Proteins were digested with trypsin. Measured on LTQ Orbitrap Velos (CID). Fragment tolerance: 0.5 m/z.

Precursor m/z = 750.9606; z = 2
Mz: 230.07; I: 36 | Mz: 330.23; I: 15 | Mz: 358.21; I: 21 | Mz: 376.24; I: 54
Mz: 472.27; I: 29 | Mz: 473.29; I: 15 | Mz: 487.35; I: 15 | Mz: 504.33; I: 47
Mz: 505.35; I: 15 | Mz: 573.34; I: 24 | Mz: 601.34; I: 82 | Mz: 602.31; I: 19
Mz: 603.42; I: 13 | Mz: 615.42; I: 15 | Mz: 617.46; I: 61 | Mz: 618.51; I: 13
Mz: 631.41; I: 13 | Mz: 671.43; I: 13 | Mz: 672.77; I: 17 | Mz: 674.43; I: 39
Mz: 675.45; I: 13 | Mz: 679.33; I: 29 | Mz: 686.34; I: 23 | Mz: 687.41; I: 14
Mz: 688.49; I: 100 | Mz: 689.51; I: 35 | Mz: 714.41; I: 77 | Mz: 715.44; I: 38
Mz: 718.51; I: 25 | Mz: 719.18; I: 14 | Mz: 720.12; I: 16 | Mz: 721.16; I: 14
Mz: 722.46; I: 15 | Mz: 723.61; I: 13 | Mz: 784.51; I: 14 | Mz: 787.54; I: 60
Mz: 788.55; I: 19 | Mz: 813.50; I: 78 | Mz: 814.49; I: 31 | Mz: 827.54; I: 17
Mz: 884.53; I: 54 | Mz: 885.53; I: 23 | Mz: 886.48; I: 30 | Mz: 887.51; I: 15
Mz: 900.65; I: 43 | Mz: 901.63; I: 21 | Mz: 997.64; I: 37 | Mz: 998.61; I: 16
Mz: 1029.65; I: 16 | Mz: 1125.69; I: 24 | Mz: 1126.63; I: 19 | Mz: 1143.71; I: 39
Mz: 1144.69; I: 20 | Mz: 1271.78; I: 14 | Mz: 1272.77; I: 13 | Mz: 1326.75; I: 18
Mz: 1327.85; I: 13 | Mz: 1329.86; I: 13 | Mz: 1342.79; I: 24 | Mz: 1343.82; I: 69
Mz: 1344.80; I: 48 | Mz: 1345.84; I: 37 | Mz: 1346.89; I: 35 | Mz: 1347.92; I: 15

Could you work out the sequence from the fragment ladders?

The precursor has m/z 750.9606 and charge 2+, which gives a neutral mass of 1499.907 Da.

y ions, from the C-terminus, starting at water plus a proton (19.018):
y1 376.24: +357.22 = K(+229.16)
y2 504.33: +128.09 = Q
y3 617.46: +113.13 = L/I
y4 688.49: +71.03 = A
y5 787.54: +99.05 = V
y6 900.65: +113.11 = L/I
y7 1029.65: +129.00 = E
y8 1143.71: +114.06 = N
Remainder from the last y ion to MH+: 357.20 = Q with the terminal +229.16

b ladder, starting at 1.007 for a proton, read from the N-terminus:
b1 358.21: +357.20 = Q with the terminal +229.16
b2 472.27: +114.06 = N
b3 601.34: +129.07 = E
b4 714.41: +113.07 = L/I
b5 813.50: +99.09 = V
b6 884.53: +71.03 = A
b7 997.64: +113.11 = L/I
b8 1125.69: +128.05 = Q
Going from the last b ion to the whole peptide (MH+ minus water): 357.21 = K(+229.16)

Match: [TMT6plex]-QNELVALQK[TMT6plex], calculated mass 1499.908 Da. The steps do not tell L from I, so the letters chosen there are not shown by the ladders.

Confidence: very strong
Peaks accounted for: 376.24 y1; 504.33 y2; 617.46 y3; 688.49 y4; 787.54 y5; 900.65 y6; 1029.65 y7; 1143.71 y8; 358.21 b1; 472.27 b2; 601.34 b3; 714.41 b4; 813.50 b5; 884.53 b6; 997.64 b7; 1125.69 b8; 487.35 y2-NH3; 671.43 y4-NH3; 330.23 a1; 573.34 a3; 505.35 y2 isotope; 602.31 b3 isotope; 618.51 y3 isotope; 689.51 y4 isotope; 715.44 b4 isotope; 788.55 y5 isotope; 814.49 b5 isotope; 885.53 b6 isotope; 901.63 y6 isotope; 998.61 b7 isotope; 1126.63 b8 isotope; 1144.69 y8 isotope